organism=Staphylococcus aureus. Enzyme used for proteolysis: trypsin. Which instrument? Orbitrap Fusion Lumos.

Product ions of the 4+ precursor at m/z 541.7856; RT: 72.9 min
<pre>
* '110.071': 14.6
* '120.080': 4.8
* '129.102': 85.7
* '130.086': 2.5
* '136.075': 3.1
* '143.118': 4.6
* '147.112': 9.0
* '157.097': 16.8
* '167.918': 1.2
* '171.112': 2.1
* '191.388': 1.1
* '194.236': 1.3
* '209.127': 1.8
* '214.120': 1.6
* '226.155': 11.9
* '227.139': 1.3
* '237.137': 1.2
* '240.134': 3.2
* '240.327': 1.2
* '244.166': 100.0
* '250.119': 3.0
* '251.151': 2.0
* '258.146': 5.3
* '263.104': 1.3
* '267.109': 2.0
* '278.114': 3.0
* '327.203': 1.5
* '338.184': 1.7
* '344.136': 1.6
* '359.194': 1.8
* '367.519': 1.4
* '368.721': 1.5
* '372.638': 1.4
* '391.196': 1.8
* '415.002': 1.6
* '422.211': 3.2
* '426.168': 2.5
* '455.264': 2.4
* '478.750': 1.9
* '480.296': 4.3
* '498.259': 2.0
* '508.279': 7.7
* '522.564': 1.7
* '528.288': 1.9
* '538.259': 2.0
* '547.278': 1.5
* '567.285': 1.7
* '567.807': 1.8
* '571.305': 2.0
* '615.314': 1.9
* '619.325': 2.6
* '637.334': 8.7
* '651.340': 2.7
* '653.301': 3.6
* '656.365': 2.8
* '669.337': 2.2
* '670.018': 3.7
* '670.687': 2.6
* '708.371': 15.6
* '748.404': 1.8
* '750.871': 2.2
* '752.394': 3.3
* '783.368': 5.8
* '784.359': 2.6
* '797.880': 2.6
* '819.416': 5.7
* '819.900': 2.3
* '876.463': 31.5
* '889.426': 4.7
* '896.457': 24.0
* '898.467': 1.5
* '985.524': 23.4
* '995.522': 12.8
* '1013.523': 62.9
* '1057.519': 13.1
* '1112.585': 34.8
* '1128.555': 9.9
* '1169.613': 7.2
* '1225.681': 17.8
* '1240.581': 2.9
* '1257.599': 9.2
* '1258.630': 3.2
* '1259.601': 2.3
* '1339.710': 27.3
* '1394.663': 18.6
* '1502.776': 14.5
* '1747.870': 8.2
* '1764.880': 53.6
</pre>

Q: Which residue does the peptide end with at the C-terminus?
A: Lysine [K].

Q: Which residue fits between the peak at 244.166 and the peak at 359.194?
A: With a residue mass of 115.027, aspartate (D) matches the gap of 115.028.

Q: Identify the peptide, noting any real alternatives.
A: {"GVGLSLHEAPAHVLNYFDPK": 0.99}

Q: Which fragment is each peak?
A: 110.071 imm(H), 120.080 imm(F), 129.102 a2, 130.086 y1-NH3, 136.075 imm(Y), 147.112 y1, 157.097 b2, 214.120 b3, 226.155 y2-H2O, 227.139 y2-NH3, 240.134 APA internal, 244.166 y2, 258.146 GLS internal, 327.203 b4, 338.184 SLH internal, 359.194 y3, 391.196 LNY internal, 426.168 YFD internal, 498.259 y8 2+, 669.337 y5, 670.018 y18 3+, 748.404 b15 2+, 750.871 y13 2+, 783.368 y6, 819.416 y14 2+, 896.457 y7, 995.522 y8, 1169.613 b12

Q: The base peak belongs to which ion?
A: What appears at m/z 244.166 is y2, namely the last 2 residues (PK), charge 1+.

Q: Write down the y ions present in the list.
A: y1, y2, y3, y5, y6, y7, y8, y13, y14 and y18.